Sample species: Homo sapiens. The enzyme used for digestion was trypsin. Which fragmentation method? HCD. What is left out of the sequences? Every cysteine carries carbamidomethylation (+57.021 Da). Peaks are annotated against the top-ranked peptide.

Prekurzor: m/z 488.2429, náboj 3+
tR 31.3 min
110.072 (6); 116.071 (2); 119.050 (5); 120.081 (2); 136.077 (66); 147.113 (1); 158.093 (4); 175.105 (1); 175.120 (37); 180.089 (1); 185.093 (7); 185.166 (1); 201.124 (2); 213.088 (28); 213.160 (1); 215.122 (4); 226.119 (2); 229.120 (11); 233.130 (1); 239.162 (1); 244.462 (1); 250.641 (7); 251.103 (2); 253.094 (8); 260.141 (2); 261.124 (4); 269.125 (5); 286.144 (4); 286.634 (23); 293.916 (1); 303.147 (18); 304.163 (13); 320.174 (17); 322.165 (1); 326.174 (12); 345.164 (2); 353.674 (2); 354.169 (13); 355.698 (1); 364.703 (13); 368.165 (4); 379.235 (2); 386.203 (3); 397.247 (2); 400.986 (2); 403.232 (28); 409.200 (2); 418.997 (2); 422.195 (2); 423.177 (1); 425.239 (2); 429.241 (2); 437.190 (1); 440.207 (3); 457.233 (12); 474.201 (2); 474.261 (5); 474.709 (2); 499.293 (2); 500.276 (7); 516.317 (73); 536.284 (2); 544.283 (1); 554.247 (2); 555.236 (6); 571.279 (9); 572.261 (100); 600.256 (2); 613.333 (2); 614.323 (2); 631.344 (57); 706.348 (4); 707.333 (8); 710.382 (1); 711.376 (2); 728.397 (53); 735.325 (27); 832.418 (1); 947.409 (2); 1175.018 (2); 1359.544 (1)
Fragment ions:
y1 +R: 175.12
y2 +E: 304.16
y3 +V: 403.23
y4 +L: 516.32
y5 +D: 631.34
y6 +P: 728.40
y6^2+: 364.70
b2 +YR: 320.17
b3 +H: 457.23
b3^2+: 229.12
b4 +N(deam): 572.26
b4^2+: 286.63
b5 +Y: 735.33
b5^2+: 368.17
b7 +PD: 947.41
b7^2+: 474.20
y1-NH3: 158.09
y3-NH3: 386.20
y4-NH3: 499.29
y5-H2O: 613.33
y5-NH3: 614.32
y6-H2O: 710.38
y6-NH3: 711.38
y6-H2O^2+: 355.70
b2-NH3: 303.15
b3-NH3: 440.21
b4-H2O: 554.25
b4-NH3: 555.24
b9-H2O^2+: 571.28
a3: 429.24
a5: 707.33
int PD-CO: 185.09
int LV-CO: 185.17
int PD: 213.09
int LV: 213.16
int YP-CO: 233.13
int HN(deam): 253.09
int YP: 261.12
int PDL: 326.17
int RHN(deam): 409.20
int PDLV: 425.24
immonium H: 110.07
immonium Y: 136.08
Suggested sequence: YRHN(deam)YPDLVER (very high)
Intensity explained: 87% | Source protein: Opioid growth factor receptor (OGFR, Q9NZT2) | Protein positions: 75-85 | Residues whose order the peaks leave open: Y1-R2